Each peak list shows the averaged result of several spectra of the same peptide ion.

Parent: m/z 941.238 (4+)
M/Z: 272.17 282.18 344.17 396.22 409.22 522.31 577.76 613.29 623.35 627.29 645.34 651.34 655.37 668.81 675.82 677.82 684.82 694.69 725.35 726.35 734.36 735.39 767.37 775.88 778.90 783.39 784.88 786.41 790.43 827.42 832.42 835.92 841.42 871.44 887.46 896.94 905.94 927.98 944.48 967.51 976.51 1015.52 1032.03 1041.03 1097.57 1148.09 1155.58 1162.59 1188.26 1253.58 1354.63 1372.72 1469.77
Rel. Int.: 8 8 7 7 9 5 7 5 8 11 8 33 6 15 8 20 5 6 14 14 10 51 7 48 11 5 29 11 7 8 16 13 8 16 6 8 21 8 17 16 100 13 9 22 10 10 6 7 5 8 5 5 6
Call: VTVQNLC[Carbamidomethyl]SHDVTLTLEPLANSPPLFAGTYTLHPR
Certainty: confident, 99%
Mods: carbamidomethylation on C7 | Molecular formula: C168H265N45O51S | Theoretical neutral mass: 3760.9247 Da | Intensity explained: 88%
Annotation: {"272.17": "y2", "409.22": "y3", "522.31": "y4", "623.35": "y5", "786.41": "y6", "887.46": "y7", "944.48": "y8", "1015.52": "y9", "1162.59": "y10", "1372.72": "y12", "1469.77": "y13", "735.39": "y13^2+", "778.90": "y14^2+", "835.92": "y15^2+", "871.44": "y16^2+", "927.98": "y17^2+", "976.51": "y18^2+", "651.34": "y18^3+", "1041.03": "y19^2+", "1097.57": "y20^2+", "1148.09": "y21^2+", "655.37": "b6", "577.76": "b10^2+", "1253.58": "b11", "627.29": "b11^2+", "1354.63": "b12", "677.82": "b12^2+", "734.36": "b13^2+", "784.88": "b14^2+", "841.42": "b15^2+", "905.94": "b16^2+", "967.51": "y18-H2O^2+", "1032.03": "y19-H2O^2+", "282.18": "b3-H2O", "668.81": "b12-H2O^2+", "725.35": "b13-H2O^2+", "775.88": "b14-H2O^2+", "832.42": "b15-H2O^2+", "896.94": "b16-H2O^2+", "344.17": "int(TLE)", "396.22": "int(PLAN)"}

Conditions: Organism(s): Zea mays. Fragmentation method: CID.